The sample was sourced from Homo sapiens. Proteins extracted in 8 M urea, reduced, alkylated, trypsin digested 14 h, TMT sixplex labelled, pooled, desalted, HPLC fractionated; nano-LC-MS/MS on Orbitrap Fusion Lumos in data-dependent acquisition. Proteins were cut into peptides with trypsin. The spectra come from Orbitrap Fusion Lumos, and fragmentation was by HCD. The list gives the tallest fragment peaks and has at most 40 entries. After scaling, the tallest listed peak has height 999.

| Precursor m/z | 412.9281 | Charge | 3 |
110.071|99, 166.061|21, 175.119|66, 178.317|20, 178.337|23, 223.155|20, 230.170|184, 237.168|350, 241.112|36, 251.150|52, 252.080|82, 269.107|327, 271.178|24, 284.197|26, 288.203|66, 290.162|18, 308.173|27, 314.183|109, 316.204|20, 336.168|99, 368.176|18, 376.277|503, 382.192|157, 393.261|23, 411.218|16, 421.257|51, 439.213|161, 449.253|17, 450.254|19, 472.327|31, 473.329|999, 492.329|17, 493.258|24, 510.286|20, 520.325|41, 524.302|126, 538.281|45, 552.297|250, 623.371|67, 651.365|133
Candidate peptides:
  MHLGLVIPK(+229.16)	0.99
Modifications: a TMT 6/10/11-plex tag on K9
Elemental formula: C55[13C]4H102N13[15N]O12S
Theoretical neutral mass: 1235.7627 Da
Intensity explained: 82%
Bonds covered: 7 of 8
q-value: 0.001
From protein: Aspartyl/asparaginyl beta-hydroxylase (ASPH, Q12797)
Protein positions: 689-697
Protein's organism: Homo sapiens
Precursor neutral mass: 1235.762 Da
Residues the ladder does not order: M1-H2
Fragment assignments: y1 at 376.277, y2 at 473.329, y2++ at 237.168, b2 at 269.107, b3 at 382.192, b4 at 439.213, b5 at 552.297, b6 at 651.365, a2 at 241.112, a4 at 411.218, a5 at 524.302, a6 at 623.371, HL-CO internal at 223.155, HL internal at 251.150, LGL internal at 284.197, HLG internal at 308.173, HLGL internal at 421.257, H immonium at 110.071, tag ion at 230.170